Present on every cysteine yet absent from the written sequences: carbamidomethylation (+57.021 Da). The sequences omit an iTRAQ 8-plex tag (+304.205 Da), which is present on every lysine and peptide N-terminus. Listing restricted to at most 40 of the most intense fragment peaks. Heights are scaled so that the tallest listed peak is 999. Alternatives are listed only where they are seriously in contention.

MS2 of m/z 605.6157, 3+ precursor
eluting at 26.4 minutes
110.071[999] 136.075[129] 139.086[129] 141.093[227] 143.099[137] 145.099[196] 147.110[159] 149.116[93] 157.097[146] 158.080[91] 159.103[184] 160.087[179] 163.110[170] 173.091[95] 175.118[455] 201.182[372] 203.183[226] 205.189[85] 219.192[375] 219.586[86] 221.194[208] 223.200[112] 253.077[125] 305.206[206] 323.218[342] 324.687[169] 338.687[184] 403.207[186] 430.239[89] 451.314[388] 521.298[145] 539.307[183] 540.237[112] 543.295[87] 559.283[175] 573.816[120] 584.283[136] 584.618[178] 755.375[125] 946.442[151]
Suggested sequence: FSHECNLEM[+15.9949]TAR (90%)
Modifications: oxidation on M9 | Molecular formula: C68[13C]7H119N22[15N]O25S2 | Theoretical neutral mass: 1813.8394 Da | Error: -7.8 ppm | Matched intensity: 34% | Bond coverage: 5 of 11 | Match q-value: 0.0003 | Organism: Penaeus vannamei | Order not shown by the fragments: F1-S2, C5-N6, L7-A11
Fragment assignments: 110.071: imm(H), 175.118: y1, 338.687: b3^2, 403.207: b4^2, 430.239: y4-CH4SO, 521.298: b2-H2O, 539.307: b2, 540.237: b6^2, 584.283: precursor-CH4SO^3, 584.618: precursor-CH4SO^3 13C

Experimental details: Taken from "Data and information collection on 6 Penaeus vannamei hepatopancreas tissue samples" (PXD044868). Material from Penaeus vannamei was analysed. The protease used was trypsin. Which instrument? Q Exactive HF.